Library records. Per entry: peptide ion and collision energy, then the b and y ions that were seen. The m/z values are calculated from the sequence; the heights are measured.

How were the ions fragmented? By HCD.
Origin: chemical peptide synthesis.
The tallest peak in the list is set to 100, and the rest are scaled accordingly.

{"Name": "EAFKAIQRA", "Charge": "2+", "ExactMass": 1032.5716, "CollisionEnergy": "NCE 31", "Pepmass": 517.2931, "peak_mz": [201.087,246.156,343.719,348.155,374.215,417.253,452.772,472.769,487.299,547.287,558.336,686.431,833.499], "rel_int": [20,5,17,3,14,17,12,11,35,6,100,40,20], "ion": ["b2","y2","y6^2+","b3","y3","y7^2+","y8^2+","b8^2+","y4","b5","y5","y6","y7"]}

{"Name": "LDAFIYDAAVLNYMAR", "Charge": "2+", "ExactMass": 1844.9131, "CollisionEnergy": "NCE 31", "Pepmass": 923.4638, "peak_mz": [175.119,229.118,246.156,300.155,377.197,447.224,540.260,560.308,654.303,767.387,866.455,937.492,1008.530,1123.556,1286.620,1399.704], "rel_int": [17,33,3,76,5,44,10,5,24,41,33,30,44,46,100,31], "ion": ["y1","b2","y2","b3","y3","b4","y4","b5","y5","y6","y7","y8","y9","y10","y11","y12"]}

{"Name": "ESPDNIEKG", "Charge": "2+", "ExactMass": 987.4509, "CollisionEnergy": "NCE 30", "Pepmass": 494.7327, "peak_mz": [204.134,217.082,333.177,386.695,430.211,446.261,560.304,675.331,772.384,859.416], "rel_int": [17,8,12,100,5,8,9,12,27,2], "ion": ["y2","b2","y3","y7^2+","y8^2+","y4","y5","y6","y7","y8"]}

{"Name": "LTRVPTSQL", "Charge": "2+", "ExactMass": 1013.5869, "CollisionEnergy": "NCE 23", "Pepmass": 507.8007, "peak_mz": [132.102,215.139,260.160,284.184,334.708,347.193,371.240,378.224,442.253,448.240,451.259,470.309,545.293,567.361,644.361,668.409,755.441,800.462,883.500,901.510], "rel_int": [16,7,17,2,8,9,9,11,100,2,2,39,26,5,6,45,44,11,44,8], "ion": ["y1","b2","y2","b5^2+","b6^2+","y3","b3","b7^2+","b8^2+","y4","y8^2+","b4","y5","b5","y6","b6","b7","y7","b8","y8"]}

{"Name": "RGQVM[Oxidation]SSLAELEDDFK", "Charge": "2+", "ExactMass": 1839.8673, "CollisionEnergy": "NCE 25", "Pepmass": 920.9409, "peak_mz": [147.113,294.181,342.188,409.208,441.257,473.742,524.235,538.264,588.292,594.806,653.278,659.327,762.356,766.362,774.354,875.440,895.404,946.477,966.441,1075.520,1188.604,1317.647,1432.674,1547.701,1694.769], "rel_int": [22,100,3,27,4,5,28,10,3,9,18,7,4,26,11,20,9,16,7,33,17,19,16,41,14], "ion": ["y1","y2","b3","y3","b4","b9^2+","y4","b10^2+","b5","b11^2+","y5","b12^2+","b7","y6","b14^2+","b8","y7","b9","y8","b10","b11","b12","b13","b14","b15"]}

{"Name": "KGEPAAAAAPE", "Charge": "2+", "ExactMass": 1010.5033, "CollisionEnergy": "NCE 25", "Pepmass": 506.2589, "peak_mz": [245.113,315.166,316.150,348.687,384.206,432.732,554.293,625.330,696.367,767.405], "rel_int": [100,2,5,3,3,1,2,4,10,84], "ion": ["y2","b3","y3","b8^2+","b9^2+","b10^2+","b6","b7","b8","b9"]}

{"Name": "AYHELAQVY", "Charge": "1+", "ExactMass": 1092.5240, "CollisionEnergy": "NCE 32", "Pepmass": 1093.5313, "peak_mz": [182.081,372.167,501.209,614.293,685.330,813.389,859.431,912.457], "rel_int": [1,63,100,55,57,39,5,17], "ion": ["y1","b3","b4","b5","b6","b7","y7","b8"]}